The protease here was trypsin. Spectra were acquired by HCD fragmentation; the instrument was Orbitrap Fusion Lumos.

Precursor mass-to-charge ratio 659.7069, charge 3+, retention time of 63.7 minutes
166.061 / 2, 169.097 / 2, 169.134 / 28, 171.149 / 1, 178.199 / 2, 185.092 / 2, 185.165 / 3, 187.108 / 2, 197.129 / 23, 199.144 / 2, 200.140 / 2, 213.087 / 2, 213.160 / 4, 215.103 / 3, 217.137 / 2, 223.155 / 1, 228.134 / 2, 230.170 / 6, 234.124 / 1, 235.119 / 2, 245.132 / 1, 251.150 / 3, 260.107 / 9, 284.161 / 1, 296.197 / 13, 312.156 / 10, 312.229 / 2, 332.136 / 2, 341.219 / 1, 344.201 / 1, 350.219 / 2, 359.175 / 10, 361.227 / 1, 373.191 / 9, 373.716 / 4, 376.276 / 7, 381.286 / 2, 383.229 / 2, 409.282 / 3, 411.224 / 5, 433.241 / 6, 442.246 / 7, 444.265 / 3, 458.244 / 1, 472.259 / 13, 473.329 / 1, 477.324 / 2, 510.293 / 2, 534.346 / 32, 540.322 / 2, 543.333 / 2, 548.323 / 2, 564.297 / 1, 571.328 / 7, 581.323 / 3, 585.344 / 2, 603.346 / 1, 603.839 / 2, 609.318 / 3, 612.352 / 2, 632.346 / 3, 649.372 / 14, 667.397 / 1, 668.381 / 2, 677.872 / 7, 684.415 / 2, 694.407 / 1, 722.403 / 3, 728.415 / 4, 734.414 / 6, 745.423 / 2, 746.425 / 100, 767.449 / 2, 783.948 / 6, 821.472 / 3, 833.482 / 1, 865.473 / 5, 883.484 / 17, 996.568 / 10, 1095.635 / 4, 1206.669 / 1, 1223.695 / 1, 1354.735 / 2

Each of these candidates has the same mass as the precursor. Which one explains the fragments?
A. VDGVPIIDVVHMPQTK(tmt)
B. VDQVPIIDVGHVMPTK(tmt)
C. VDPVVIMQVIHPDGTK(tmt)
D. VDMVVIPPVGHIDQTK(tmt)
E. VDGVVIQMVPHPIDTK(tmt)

Answer: C (VDPVVIMQVIHPDGTK(tmt)). Matched ions (b and y): 6 for A, 3 for B, 22 for C, 6 for D and 3 for E.

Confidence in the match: 0.99
Peak labels: y(5) at 746.425, y(3) at 534.346, int. PV-CO at 169.134, int. PV at 197.129, y(6) at 883.484, y(4) at 649.372, int. PVV at 296.197, int. VIMQ at 472.259, y(7) at 996.568, int. MQV at 359.175, b(3) at 312.156, int. IMQ at 373.191, int. MQ at 260.107, y(1) at 376.276, y(6)(2+) at 442.246, y(10)(2+) at 677.872, y(12)(2+) at 783.948, y(11)(2+) at 734.414, y(6)-H2O(2+) at 433.241, whole tag at 230.170, y(6)-H2O at 865.473, b(4) at 411.224, int. VI at 213.160, y(5)(2+) at 373.716, y(8) at 1095.635, y(5)-H2O at 728.415, int. VI-CO at 185.165, int. IH at 251.150, int. PVVI at 409.282, b(2) at 215.103, y(4)-NH3 at 632.346, int. PVVIMQ at 668.381, int. QV at 228.134, int. HP at 235.119, int. DP at 213.087, a(2) at 187.108, int. VIH at 350.219, b(5) at 510.293, y(9)(2+) at 612.352, y(9)-NH3(2+) at 603.839, y(2) at 477.324, a(4) at 383.229, y(8)(2+) at 548.323, int. DP-CO at 185.092, int. IM-CO at 217.137, int. VVI at 312.229, y(10) at 1354.735, int. QV-CO at 200.140, int. PVVIM at 540.322, int. VV at 199.144, int. QVI at 341.219, y(9)-H2O(2+) at 603.346, y(13)(2+) at 833.482, int. IH-CO at 223.155, int. IM at 245.132, y(9) at 1223.695, int. VIM at 344.201, int. VV-CO at 171.149, a(3) at 284.161, y(9)-NH3 at 1206.669